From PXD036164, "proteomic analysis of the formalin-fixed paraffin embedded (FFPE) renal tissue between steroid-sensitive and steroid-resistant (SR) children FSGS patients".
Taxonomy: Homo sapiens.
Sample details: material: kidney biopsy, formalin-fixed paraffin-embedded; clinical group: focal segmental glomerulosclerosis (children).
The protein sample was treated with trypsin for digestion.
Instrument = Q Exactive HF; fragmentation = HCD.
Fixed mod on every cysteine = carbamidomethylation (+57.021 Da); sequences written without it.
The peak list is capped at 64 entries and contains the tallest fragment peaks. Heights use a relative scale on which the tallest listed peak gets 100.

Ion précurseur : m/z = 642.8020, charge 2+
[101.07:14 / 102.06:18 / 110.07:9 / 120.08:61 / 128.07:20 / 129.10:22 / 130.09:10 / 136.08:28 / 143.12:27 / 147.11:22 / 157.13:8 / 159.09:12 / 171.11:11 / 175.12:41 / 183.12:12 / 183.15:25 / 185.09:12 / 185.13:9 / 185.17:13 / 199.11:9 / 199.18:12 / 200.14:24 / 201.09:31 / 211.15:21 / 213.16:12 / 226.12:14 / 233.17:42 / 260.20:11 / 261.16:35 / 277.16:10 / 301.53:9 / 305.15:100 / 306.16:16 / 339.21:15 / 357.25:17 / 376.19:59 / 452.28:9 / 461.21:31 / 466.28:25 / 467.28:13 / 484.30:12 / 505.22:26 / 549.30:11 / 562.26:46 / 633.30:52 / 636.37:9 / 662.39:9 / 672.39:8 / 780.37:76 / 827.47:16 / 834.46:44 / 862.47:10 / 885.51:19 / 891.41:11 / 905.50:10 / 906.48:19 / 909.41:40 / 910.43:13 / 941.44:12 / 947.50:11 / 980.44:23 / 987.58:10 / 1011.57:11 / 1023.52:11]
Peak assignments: 175.12 -> y1 +R; 461.21 -> y4 +GND; 562.26 -> y5 +T; 633.30 -> y6 +A; 780.37 -> y7 +F; 909.41 -> y8 +E; 980.44 -> y9 +A; 305.15 -> b2 +(fo)-YL; 376.19 -> b3 +A; 505.22 -> b4 +E; 891.41 -> y8-H2O; 277.16 -> a2; 157.13 -> internal LA-CO; 185.13 -> internal LA; 201.09 -> internal AE; 102.06 -> imm. E; 120.08 -> imm. F; 136.08 -> imm. Y
Match: (fo)-YLAEFATGNDR
Certainty: very likely, 90%
Modified residues: formylation on the N-terminus | Formula: C56H81N15O20 | Calculated mass: 1283.5782 Da | Mass error: +8.7 ppm | Cleavages seen: 7 of 10 | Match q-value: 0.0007 | Protein: 14-3-3 protein epsilon (YWHAE, P62258) | Order taken from the database: Y1-L2, G8-D10